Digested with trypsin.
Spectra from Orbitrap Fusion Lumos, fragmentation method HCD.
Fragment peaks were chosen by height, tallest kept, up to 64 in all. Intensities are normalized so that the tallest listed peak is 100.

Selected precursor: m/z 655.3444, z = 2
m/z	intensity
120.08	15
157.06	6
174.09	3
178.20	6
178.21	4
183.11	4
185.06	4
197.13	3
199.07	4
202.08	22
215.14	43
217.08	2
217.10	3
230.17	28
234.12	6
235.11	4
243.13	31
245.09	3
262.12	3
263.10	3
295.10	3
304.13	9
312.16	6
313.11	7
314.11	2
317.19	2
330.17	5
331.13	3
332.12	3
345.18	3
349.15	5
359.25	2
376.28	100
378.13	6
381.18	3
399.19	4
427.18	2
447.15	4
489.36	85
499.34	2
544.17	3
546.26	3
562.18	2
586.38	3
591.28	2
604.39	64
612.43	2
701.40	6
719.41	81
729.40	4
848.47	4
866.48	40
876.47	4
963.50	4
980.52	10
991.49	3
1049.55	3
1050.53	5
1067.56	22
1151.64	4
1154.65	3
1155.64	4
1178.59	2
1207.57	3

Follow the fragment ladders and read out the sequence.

The neutral mass of the precursor (m/z 655.3444, 2+) is 1308.674 Da.

Take water plus a proton (19.018) as the start and read the y series from the C-terminus:
y1 376.28: +357.26 = K(+229.16)
y2 489.36: +113.08 = L/I
y3 604.39: +115.03 = D
y4 719.41: +115.02 = D
y5 866.48: +147.07 = F
y6 980.52: +114.04 = N
y7 1067.56: +87.04 = S
The last y ion falls 242.12 short of MH+, which corresponds to a gap, perhaps E + L/I

The b series goes from the N-terminus, and its starting value is a proton (1.007):
b2 243.13: +242.12 = a gap, perhaps E + L/I
b3 330.17: +87.04 = S
b5 591.28: +261.11 = a gap, perhaps F + N

Putting the steps together: [gap 242.12]SNFDDLK[TMT6plex]. This is not a full sequence. I and L are not distinguished.

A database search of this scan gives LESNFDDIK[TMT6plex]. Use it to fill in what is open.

Gap 242.12 -> LE (242.127)
Its calculated mass is 1308.676 Da, and the precursor gives 1308.674.

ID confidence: 99%
Fragment ions:
120.08 immonium F
174.09 int. SN-CO
199.07 int. ES-H2O
202.08 int. SN
215.14 a2
217.08 int. ES
230.17 cleaved tag
234.12 int. NF-CO
235.11 int. FD-CO
243.13 b2
262.12 int. NF
263.10 int. FD
312.16 b3-H2O
313.11 int. ESN-H2O
330.17 b3
331.13 int. ESN
349.15 int. SNF
359.25 y1-NH3
376.28 y1
378.13 int. FDD
427.18 b4-NH3
489.36 y2
586.38 y3-H2O
591.28 b5
604.39 y3
701.40 y4-H2O
719.41 y4
848.47 y5-H2O
866.48 y5
963.50 y6-NH3
980.52 y6
1049.55 y7-H2O
1050.53 y7-NH3
1067.56 y7
1178.59 y8-H2O